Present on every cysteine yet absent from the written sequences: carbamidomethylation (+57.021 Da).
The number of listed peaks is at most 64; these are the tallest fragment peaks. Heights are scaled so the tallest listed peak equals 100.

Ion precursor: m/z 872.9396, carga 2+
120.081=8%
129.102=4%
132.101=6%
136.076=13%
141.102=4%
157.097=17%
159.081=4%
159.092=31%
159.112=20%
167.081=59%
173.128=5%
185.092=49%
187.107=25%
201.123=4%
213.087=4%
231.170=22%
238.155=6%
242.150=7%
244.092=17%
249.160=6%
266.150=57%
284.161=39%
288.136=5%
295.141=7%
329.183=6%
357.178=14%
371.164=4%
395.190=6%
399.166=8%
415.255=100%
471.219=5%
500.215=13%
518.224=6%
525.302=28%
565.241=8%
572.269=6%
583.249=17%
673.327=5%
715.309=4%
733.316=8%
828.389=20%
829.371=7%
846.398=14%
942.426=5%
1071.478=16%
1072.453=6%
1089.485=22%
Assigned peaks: y1 at 132.101; int(PS-CO) at 157.097; immonium W at 159.092; int(SV-CO) at 159.112; int(PS-H2O) at 167.081; int(PS) at 185.092; int(SV) at 187.107; b2-H2O at 213.087; y2 at 231.170; int(IQ) at 242.150; int(NE) at 244.092; int(PSV-H2O) at 266.150; int(PSV) at 284.161; int(TW) at 288.136; int(TNI) at 329.183; int(INE) at 357.178; b3-H2O at 399.166; y4 at 415.255; int(NINE) at 471.219; b4-H2O at 500.215; b4 at 518.224; y5-H2O at 525.302; b6-H2O at 715.309; b6 at 733.316; b7-H2O at 828.389; b7-NH3 at 829.371; b7 at 846.398; b8-H2O at 942.426; b9-H2O at 1071.478; b9-NH3 at 1072.453; b9 at 1089.485
Proposed sequence: ETWTTNINEIQPSVL
Est. probability: 0.99
Modifications: none; Elemental formula: C77H121N19O27; Mass error: -1.9 ppm; Intensity explained: 86%; Backbone bonds with an ion: 7 of 14; Observed mass: 1743.865 Da; Residues the ladder does not order: E1-T4, T5-N6, N8-E9, I10-Q11, P12-S13

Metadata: Digestion was done with trypsin. Source instrument: Q Exactive Plus.